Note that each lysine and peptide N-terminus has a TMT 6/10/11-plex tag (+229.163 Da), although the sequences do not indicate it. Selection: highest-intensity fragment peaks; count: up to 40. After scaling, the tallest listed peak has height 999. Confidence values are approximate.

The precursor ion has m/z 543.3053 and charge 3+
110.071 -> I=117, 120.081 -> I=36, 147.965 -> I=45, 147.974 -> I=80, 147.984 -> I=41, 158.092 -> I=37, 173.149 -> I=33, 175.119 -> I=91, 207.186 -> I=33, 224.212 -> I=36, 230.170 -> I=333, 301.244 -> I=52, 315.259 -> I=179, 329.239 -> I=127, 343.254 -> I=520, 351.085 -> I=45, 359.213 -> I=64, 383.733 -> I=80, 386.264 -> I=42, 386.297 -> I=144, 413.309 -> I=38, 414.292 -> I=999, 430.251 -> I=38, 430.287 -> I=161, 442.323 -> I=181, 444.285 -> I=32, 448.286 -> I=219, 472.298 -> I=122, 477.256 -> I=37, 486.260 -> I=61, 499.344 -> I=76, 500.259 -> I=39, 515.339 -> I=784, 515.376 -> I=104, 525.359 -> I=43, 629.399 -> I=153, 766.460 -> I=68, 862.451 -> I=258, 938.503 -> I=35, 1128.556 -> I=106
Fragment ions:
m/z 175.12: y1
m/z 629.40: y5
m/z 766.46: y6
m/z 383.73: y6++
m/z 938.50: y8
m/z 359.21: b1
m/z 472.30: b2
m/z 862.45: b6
m/z 500.26: b7++
m/z 1128.56: b8
m/z 158.09: y1-NH3
m/z 515.34: a3
m/z 110.07: immonium H
m/z 120.08: immonium F
m/z 230.17: intact tag
Call: ELAFGDHELVIR 99%
Chemical formula: C71[13C]4H119N18[15N]O21
Precursor error: +0.5 ppm
Share of listed intensity explained: 41%
Measured neutral mass: 1626.894 Da

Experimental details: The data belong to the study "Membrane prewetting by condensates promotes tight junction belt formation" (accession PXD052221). The sample derives from Canis lupus familiaris. Conditions of this sample: strain: MDCK-II. Proteins were digested with trypsin. MS/MS acquired on Orbitrap Fusion Lumos.